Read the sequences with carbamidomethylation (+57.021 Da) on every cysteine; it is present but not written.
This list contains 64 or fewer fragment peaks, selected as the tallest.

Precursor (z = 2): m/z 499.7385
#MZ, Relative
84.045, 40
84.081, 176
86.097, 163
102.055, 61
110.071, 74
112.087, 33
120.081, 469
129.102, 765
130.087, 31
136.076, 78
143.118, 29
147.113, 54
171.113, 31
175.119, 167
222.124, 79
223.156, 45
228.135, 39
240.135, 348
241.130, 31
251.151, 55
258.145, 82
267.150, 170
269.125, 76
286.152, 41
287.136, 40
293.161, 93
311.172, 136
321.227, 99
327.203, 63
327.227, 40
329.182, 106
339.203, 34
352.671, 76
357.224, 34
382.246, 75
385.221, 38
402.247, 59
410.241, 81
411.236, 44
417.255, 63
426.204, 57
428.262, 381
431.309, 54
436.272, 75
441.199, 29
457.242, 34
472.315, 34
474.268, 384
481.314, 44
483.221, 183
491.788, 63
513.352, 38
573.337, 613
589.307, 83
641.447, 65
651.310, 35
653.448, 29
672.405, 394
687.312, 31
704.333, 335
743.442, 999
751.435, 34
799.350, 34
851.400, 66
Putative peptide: FFN(+0.98)GDKNR (98%)
Monoisotopic mass: 997.4617 Da
Precursor error: +0.7 ppm
Observed mass: 997.462 Da
Residues the ladder does not order: G4-D5, K6-N7
Annotated peaks:
| m/z | ion |
|---|---|
| 84.081 | imm(K-NH3) |
| 112.087 | imm(R-NH3) |
| 120.081 | imm(F) |
| 175.119 | y_1 |
| 267.150 | a_2 |
| 286.152 | y_5-H2O 2+ |
| 352.671 | y_6 2+ |
| 417.255 | y_3 |
| 426.204 | y_7 2+ |
| 589.307 | y_5 |
| 687.312 | y_6-NH3 |
| 704.333 | y_6 |
| 851.400 | y_7 |

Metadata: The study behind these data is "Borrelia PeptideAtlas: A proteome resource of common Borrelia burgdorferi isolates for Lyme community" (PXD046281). The sample analysed here came from Borreliella burgdorferi. Experimental condition: run type: fraction series; strain: B31-5A4; extract: total proteome, high pH reversed-phase fractionation; fraction: fraction 9.